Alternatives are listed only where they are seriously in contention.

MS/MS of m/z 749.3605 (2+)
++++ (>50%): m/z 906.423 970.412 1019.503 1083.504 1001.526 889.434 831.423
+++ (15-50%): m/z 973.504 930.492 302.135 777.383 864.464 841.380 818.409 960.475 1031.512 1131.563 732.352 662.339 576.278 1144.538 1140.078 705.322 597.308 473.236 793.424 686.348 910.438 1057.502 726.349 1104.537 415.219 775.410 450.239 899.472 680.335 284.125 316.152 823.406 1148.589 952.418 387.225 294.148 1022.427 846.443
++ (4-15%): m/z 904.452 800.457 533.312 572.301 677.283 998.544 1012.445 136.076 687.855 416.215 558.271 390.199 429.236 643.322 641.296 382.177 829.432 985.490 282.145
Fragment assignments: 294.148 [y2], 450.239 [y4], 597.308 [y5], 726.349 [y6], 841.380 [y7], 970.412 [y8], 1083.504 [y9], 302.135 [b3], 415.219 [b4], 533.312 [y5-CH4SO], 777.383 [y7-CH4SO], 906.423 [y8-CH4SO], 952.418 [y8-H2O], 1019.503 [y9-CH4SO], 284.125 [b3-H2O], 387.225 [a4], 316.152 [internal SDL], 429.236 [internal SDLI]
Candidate sequences:
- VSDLIEDEFGVM[+15.9949]K, probability 99%
PTMs: oxidation on M12 | Precursor mass error: -0.3 ppm | Share of listed intensity explained: 39% | Cleavages seen: 8 of 12 | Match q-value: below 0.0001 | Protein: Rhoptry protein ROP17 (TGRH88_071480, A0A7J6K2B1) | Species: Toxoplasma gondii | Neutral mass: 1496.706 Da | Order taken from the database: V1-D3, G10-V11, M12-K13
Apparently also in the isolation window: TVHTGPSIAC[+57.0215]STAAALEWNEK, 3+, precursor 748.36. Ions: 390.199 [y3], 576.278 [y4], 680.335 [b7], 705.322 [y5], 793.424 [b8], 818.409 [y6], 864.464 [b9], 960.475 [y8], 1031.512 [y9]

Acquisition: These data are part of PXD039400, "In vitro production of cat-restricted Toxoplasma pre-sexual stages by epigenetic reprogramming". The study covers Homo sapiens and Toxoplasma gondii RH. Sample conditions: strain: RH AP2XII-1 mAID / AP2XI-2 mAID; material: infected human foreskin fibroblast cells; genotype: AP2XII-1 and AP2XI-2 conditional double knockdown (auxin-inducible degron); treatment: indole-3-acetic acid (AP2 depletion); time: 48 h; medium: DMEM with 10% fetal bovine serum. The proteins underwent trypsin digestion. Spectra from Q Exactive HF.